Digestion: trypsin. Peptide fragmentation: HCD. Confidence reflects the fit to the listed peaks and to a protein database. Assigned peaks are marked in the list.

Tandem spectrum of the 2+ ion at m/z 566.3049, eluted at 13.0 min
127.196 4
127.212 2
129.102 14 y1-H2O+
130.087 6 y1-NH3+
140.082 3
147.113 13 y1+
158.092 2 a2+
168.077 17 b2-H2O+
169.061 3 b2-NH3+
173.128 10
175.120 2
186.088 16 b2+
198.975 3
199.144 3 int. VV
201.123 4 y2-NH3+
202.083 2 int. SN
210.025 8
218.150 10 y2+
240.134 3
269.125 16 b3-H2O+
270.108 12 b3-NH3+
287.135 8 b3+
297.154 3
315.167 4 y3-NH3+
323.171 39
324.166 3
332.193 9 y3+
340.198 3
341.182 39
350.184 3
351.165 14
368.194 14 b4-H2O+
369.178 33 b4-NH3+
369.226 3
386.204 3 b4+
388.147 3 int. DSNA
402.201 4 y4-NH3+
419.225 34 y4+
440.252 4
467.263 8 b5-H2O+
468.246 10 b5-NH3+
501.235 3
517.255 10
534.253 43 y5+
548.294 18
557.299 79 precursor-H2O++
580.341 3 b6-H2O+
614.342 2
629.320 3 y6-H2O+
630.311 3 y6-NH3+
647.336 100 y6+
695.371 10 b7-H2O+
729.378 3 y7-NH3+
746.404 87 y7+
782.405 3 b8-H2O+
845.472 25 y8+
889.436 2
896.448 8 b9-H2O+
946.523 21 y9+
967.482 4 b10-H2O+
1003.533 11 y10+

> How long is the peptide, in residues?
Residue count: 11.

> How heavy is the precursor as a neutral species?
Taking the proton mass 1.00728 off the m/z and then multiplying by 2 gives 1130.595 Da.

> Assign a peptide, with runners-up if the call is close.
QGTVVLDSNAK (99%)